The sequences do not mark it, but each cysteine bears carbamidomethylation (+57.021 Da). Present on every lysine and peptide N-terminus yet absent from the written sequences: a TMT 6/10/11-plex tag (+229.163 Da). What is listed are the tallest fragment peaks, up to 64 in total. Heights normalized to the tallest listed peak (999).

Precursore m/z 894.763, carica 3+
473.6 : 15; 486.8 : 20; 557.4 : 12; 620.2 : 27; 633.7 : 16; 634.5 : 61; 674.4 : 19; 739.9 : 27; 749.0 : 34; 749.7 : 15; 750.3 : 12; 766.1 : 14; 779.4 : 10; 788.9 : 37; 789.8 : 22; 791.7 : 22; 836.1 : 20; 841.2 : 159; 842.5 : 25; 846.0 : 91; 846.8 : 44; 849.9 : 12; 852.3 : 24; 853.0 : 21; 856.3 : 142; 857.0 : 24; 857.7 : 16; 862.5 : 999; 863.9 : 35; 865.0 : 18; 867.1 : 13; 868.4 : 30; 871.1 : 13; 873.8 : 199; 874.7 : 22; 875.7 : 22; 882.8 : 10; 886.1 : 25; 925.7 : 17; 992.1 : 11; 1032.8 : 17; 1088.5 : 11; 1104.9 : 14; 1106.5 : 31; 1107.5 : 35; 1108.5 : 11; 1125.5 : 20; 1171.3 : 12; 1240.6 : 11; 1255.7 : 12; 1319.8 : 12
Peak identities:
  620.2 y6
  1106.5 y10
  856.3 y15^2
  788.9 b12^2
  739.9 b12-H3PO4^2
  862.5 precursor-H3PO4^3
Candidates, best first:
1. ILVSSSRPQS[Phospho]PDHM[Oxidation]SDASISSR - 75%
Observed mass: 2681.267 Da

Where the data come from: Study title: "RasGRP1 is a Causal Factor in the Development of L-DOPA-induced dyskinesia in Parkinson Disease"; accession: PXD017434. The specimen is from Mus musculus. Digestion: trypsin. Tandem mass spectra were obtained on Orbitrap Fusion by means of CID fragmentation. Fragment m/z values are accurate only to about 0.5.